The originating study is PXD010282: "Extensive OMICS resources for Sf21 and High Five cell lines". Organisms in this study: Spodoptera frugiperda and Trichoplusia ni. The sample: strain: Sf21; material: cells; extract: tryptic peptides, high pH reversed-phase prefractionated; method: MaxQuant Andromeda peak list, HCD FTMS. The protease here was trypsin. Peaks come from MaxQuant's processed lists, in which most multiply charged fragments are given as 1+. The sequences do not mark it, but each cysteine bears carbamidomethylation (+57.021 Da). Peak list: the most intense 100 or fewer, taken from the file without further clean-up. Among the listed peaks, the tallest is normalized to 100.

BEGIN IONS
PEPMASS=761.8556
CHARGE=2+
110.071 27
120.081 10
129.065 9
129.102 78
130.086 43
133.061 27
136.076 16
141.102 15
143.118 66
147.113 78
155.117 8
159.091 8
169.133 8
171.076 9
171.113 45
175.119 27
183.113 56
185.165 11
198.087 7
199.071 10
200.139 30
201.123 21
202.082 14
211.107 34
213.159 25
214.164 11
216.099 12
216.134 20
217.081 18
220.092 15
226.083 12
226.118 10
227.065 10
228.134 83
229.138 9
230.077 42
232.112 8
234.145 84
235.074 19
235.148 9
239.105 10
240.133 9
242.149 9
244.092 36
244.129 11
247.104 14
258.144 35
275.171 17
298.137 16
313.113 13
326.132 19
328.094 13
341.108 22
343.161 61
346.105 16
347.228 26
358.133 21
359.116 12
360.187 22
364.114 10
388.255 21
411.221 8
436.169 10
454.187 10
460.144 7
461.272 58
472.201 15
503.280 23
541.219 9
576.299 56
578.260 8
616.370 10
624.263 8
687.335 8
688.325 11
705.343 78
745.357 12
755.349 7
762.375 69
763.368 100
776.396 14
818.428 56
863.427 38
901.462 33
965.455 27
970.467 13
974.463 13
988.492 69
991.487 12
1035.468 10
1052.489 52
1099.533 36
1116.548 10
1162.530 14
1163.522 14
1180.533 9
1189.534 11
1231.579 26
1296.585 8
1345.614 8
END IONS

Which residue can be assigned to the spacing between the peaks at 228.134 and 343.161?
The two peaks differ by 115.027; this matches aspartate (D), residue mass 115.027.

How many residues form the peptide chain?
It contains 13 residues.

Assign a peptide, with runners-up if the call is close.
#1 INDQSM[Oxidation]IEDNLSK 99%

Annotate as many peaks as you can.
y1-18 129.10; y1-17 130.09; y1 147.11; a2 200.14; b2-17 211.11; y2-18 216.13; b2 228.13; b2+i 229.14; y2 234.15; y2+i 235.15; b3-17 326.13; b3 343.16; y3 347.23; internal NDQ 358.13; b4-17 454.19; y4 461.27; internal IEDN 472.20; b5-17 541.22; y5 576.30; y6-18 687.34; y6 705.34; y7 818.43; y8-64 901.46; y8 965.46; y9-64 988.49; y9-17 1035.47; y9 1052.49; y10-64 1116.55; y10-18 1162.53; y10-17 1163.52; y11-64 1231.58; y12-64 1345.61

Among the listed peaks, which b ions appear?
b2 and b3.

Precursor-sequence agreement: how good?
Error -0.9 ppm vs. calculated m/z 761.8563.